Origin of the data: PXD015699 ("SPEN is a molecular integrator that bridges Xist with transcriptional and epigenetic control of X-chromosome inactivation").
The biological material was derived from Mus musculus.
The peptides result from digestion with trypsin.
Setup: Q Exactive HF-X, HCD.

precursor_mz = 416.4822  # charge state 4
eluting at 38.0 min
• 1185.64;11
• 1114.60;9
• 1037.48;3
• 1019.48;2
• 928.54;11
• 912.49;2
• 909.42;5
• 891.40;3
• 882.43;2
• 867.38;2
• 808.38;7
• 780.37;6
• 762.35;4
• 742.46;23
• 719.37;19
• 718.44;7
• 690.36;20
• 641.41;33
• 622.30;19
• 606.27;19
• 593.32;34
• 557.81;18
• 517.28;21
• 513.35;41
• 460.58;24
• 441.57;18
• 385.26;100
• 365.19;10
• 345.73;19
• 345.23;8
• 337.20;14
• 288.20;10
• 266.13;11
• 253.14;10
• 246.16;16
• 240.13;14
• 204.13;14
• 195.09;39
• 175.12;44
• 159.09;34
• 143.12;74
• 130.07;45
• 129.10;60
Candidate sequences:
#1 IGIGHAGEWTQKPLR: firm
Modifications: none; Formula: C75H119N23O20; Calculated monoisotopic mass: 1661.9002 Da; Precursor error: -0.3 ppm; Explained intensity: 66%; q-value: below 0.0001; Protein's organism: Mus musculus; Order taken from the database: G2-I3, G7-E8
What each peak is:
175.12  y1
288.20  y2
385.26  y3
513.35  y4
641.41  y5
742.46  y6
928.54  y7
1114.60  y9
557.81  y9++
1185.64  y10
593.32  y10++
441.57  y11+++
690.36  y12++
460.58  y12+++
517.28  y14+++
143.12  a2
195.09  GH internal
266.13  GHA internal
365.19  GIGH internal
159.09  imm(W)